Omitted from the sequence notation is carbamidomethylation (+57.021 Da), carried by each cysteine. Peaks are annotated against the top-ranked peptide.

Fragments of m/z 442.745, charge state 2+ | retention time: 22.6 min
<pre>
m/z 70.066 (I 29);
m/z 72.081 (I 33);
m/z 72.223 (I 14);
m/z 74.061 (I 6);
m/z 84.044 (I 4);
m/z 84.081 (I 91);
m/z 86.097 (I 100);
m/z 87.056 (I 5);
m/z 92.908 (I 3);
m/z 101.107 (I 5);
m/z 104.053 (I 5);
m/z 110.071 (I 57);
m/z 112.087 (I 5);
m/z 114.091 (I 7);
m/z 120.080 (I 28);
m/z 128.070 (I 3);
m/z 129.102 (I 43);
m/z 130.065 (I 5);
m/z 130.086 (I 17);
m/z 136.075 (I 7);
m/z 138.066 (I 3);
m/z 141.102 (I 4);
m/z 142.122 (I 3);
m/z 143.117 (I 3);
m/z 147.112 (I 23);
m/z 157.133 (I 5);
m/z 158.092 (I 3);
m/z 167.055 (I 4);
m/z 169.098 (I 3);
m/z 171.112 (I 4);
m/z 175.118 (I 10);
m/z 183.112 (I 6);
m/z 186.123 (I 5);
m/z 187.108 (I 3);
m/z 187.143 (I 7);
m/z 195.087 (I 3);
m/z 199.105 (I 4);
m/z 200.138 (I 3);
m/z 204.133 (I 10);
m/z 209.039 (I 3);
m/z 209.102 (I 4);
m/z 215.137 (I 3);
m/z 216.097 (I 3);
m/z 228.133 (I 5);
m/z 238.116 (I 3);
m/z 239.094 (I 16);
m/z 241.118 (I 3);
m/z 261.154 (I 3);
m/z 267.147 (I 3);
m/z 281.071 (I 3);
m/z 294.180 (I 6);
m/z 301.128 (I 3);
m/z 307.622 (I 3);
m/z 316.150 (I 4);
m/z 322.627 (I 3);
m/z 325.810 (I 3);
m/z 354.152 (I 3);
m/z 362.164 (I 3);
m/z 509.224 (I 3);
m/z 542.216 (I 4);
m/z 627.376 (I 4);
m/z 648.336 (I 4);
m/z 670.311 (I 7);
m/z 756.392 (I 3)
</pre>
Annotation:
ion	m/z
Imm-V	72.081
Imm-E-H2O	84.044
Imm-K-NH3	84.081
a1	101.107
Imm-F	120.080
y1-H2O	129.102
y1-NH3	130.086
y1	147.112
b2-NH3	199.105
y2	294.180
y6	756.392
Suggested sequence: KSVEFFK 85%
Modified residues: none
Elemental formula: C43H65N9O11
Share of listed intensity explained: 38%
Bond coverage: 3 of 6
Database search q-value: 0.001
Protein match: CopG family transcriptional regulator (NITMOv2_3938, A0A0K2GH82)
Position in protein: 44-50
Organism: Nitrospira moscoviensis

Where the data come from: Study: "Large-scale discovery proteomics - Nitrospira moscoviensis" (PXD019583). The sample derives from Nitrospira moscoviensis. Sample conditions: run type: fraction series; strain: M-1; genome: NZ_CP011801.1; material: cells; medium: NOB mineral salts medium with nitrite; setting: membrane bioreactor, steady state; extract: soluble protein fraction, high pH reversed-phase fractionated; fraction: high pH fraction 4. The protease here was trypsin. The instrument used was Q Exactive.